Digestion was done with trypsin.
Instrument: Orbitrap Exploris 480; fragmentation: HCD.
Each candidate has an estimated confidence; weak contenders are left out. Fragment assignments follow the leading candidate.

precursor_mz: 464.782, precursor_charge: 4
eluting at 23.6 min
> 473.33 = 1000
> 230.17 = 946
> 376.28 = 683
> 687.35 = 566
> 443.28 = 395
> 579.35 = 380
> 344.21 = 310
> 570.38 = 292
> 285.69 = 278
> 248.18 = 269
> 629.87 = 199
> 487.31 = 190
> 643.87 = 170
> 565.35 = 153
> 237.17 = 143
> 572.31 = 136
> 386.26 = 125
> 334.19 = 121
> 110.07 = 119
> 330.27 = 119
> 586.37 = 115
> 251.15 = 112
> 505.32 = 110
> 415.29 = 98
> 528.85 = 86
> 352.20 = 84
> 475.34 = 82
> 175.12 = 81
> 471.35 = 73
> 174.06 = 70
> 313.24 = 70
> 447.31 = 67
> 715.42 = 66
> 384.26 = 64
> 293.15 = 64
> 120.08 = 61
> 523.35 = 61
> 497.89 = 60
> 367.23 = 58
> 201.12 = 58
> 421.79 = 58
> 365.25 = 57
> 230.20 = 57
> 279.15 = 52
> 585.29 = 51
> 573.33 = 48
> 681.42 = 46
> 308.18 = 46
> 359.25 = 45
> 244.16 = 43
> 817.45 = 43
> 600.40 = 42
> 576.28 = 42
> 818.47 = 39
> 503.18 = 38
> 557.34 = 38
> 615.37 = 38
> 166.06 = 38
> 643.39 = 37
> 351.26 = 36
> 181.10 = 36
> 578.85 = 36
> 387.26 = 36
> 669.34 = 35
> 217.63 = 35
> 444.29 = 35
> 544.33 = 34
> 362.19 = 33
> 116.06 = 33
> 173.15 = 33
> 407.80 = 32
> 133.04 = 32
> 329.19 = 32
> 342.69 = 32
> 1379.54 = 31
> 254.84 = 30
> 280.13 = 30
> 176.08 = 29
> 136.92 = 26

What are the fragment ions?
376.28 (y1), 473.33 (y2), 237.17 (y2++), 570.38 (y3), 285.69 (y3++), 528.85 (y5++), 344.21 (b1), 443.28 (b2), 572.31 (b3), 687.35 (b4), 579.35 (b6++), 643.87 (b7++), 359.25 (y1-NH3), 681.42 (y4-H2O), 669.34 (b4-H2O), 415.29 (a2), 544.33 (a3), 471.35 (LK[TMT6plex] internal), 487.31 (K[TMT6plex]E internal), 586.37 (DLK[TMT6plex] internal), 600.40 (LK[TMT6plex]E internal), 715.42 (EDLK[TMT6plex] internal), 230.17 (tag ion)

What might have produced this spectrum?
* [TMT6plex]-NVEDLK[TMT6plex]EPPK[TMT6plex] (almost certain, 99%)

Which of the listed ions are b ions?
b1, b2, b3, b4, b6 and b7.

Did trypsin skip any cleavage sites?
1, namely after K6.

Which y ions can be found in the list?
y1, y2, y3 and y5.

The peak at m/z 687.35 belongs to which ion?
m/z 687.35 is identified as b4, representing the first 4 residues (NVED), charge 1+.